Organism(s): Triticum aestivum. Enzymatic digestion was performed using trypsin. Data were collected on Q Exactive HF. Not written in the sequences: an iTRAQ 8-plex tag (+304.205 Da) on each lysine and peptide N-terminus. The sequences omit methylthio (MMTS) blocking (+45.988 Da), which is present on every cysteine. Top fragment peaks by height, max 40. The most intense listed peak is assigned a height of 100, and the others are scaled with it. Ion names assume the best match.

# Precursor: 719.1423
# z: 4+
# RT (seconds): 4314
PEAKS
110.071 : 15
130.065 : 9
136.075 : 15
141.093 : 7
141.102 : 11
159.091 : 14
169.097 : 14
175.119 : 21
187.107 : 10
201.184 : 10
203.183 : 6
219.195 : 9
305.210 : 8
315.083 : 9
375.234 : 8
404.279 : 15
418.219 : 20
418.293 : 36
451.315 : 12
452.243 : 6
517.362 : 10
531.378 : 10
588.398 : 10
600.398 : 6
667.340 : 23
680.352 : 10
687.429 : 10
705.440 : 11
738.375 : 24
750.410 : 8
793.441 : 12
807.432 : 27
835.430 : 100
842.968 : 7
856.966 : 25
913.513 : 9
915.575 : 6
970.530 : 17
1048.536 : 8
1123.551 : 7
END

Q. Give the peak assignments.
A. 175.12 (y1+ +R), 375.23 (y3+ +TV), 667.34 (y5+ +YE), 738.38 (y6+ +A), 835.43 (y7+ +P), 418.22 (y7++), 1048.54 (y9+ +NV), 418.29 (b1+ +I), 531.38 (b2+ +I), 705.44 (b4+ +SS), 915.58 (b6+ +PL), 750.41 (b12++), 807.43 (b13++ +N), 856.97 (b14++ +V), 913.51 (b15++ +L), 970.53 (b16++ +N), 600.40 (b3-H2O+), 687.43 (b4-H2O+), 141.10 (internal PA-CO), 169.10 (internal PA), 110.07 (Imm-H), 136.08 (Imm-Y), 305.21 (tag ion)

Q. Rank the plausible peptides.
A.
* IISSPLTMASHGNVLNVPAYETVR: 0.90
* IISSPLTMASHGNVINVPAYETVR: 0.05
These differ only by I and L, which have the same mass.

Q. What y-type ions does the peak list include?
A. y1, y3, y5, y6, y7 and y9.

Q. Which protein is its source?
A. Uncharacterized protein (LOC123077432, A0A3B6GPC9), residues 527 to 550; it is shared, with other genes numbering 2.